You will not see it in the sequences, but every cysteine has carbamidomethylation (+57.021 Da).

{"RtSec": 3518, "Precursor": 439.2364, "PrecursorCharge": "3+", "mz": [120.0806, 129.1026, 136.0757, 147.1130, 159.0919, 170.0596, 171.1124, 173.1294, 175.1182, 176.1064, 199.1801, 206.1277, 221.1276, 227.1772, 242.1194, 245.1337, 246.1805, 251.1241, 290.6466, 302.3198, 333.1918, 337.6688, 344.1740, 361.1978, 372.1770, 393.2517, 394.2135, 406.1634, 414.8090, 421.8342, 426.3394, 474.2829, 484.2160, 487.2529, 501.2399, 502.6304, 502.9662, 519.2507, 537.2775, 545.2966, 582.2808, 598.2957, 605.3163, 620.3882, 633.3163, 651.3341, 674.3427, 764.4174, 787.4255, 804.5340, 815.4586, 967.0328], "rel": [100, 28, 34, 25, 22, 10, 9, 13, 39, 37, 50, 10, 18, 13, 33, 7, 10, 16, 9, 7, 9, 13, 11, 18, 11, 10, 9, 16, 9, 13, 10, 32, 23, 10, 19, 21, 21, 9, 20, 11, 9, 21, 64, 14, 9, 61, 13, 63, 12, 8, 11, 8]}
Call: QTRDPIMLWR
Certainty: 99%
Modifications: none
Calculated mass: 1314.6867 Da
Mass error: +0.5 ppm
Intensity explained: 29%
Bond coverage: 6 of 9
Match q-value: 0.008
Observed mass: 1314.687 Da
Marked peaks:
| m/z | ion |
|---|---|
| 159.0919 | imm(W) |
| 175.1182 | y1 |
| 242.1194 | b4-H2O++ |
| 251.1241 | b4++ |
| 290.6466 | b5-H2O++ |
| 344.1740 | y2-NH3 |
| 361.1978 | y2 |
| 474.2829 | y3 |
| 484.2160 | b4-NH3 |
| 501.2399 | b4 |
| 598.2957 | b5 |
| 605.3163 | y4 |
| 815.4586 | y6 |

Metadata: The protein sample was treated with trypsin for digestion. Instrument = Q Exactive HF.